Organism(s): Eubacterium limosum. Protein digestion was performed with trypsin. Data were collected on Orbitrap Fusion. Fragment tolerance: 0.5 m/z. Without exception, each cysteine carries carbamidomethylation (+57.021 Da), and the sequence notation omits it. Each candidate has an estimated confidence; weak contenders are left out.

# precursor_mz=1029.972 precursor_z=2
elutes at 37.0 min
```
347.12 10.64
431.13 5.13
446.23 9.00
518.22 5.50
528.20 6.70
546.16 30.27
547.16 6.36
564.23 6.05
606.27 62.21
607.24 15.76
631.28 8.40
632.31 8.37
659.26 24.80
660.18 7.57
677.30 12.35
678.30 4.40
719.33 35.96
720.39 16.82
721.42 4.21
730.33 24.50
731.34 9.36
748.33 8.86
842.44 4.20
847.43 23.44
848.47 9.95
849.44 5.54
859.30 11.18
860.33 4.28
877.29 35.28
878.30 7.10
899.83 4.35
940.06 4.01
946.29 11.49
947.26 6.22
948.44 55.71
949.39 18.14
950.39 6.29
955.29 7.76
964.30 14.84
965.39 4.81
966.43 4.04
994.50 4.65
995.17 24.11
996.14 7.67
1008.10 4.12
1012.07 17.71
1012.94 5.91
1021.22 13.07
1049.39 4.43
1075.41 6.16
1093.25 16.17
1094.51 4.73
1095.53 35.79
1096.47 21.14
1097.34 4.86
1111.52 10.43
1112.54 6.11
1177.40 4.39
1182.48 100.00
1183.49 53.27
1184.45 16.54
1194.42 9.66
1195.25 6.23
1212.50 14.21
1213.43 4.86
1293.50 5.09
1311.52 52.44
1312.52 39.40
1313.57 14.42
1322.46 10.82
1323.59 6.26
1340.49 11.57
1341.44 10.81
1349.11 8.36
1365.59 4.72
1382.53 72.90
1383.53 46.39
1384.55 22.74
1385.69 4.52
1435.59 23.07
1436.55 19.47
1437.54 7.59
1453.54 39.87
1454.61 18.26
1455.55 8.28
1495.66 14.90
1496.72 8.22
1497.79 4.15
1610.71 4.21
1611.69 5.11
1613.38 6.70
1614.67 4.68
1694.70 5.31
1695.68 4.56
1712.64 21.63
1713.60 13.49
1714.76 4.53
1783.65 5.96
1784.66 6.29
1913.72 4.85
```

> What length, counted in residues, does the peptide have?
Number of residues: 18.

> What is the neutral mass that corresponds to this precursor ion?
M = (m/z − 1.00728) × 2 = 2057.929 Da.

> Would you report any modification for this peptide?
No reportable modification.

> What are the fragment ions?
347.12: y3 +AEK | 446.23: y4 +V | 606.27: y5 +C | 719.33: y6 +I | 847.43: y7 +Q | 948.44: y8 +T | 1095.53: y9 +F | 1182.48: y10 +S | 1311.52: y11 +E | 1382.53: y12 +A | 1495.66: y13 +I | 1610.71: y14 +D | 564.23: b5 | 677.30: b6 +I | 877.29: b8 +AE | 964.30: b9 +S | 1111.52: b10 +F | 1212.50: b11 +T | 1340.49: b12 +Q | 1453.54: b13 +I | 1712.64: b15 +CV | 1783.65: b16 +A | 1293.50: y11-18 | 1365.59: y12-17 | 431.13: b4-18 | 546.16: b5-18 | 659.26: b6-18 | 730.33: b7-18 | 859.30: b8-18 | 946.29: b9-18 | 1194.42: b11-18 | 1322.46: b12-18 | 1435.59: b13-18 | 1694.70: b15-18 | 748.33: b7 or y13^2 | 1021.22: parent-18^2 | 547.16: b5-18 isotope | 607.24: y5 isotope | 678.30: b6 isotope | 720.39: y6 isotope | 731.34: b7-18 isotope | 848.47: y7 isotope | 860.33: b8-18 isotope | 878.30: b8 isotope | 947.26: b9-18 isotope | 949.39: y8 isotope | 1096.47: y9 isotope | 1112.54: b10 isotope | 1183.49: y10 isotope | 1195.25: b11-18 isotope | 1213.43: b11 isotope | 1312.52: y11 isotope | 1341.44: b12 isotope | 1383.53: y12 isotope | 1454.61: b13 isotope | 1496.72: y13 isotope | 1611.69: y14 isotope | 1713.60: b15 isotope | 1784.66: b16 isotope

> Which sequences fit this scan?
1. EGFDDIAESFTQICVAEK: 99%

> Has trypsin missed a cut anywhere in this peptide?
No site was missed.

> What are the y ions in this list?
y3, y4, y5, y6, y7, y8, y9, y10, y11, y12, y13 and y14.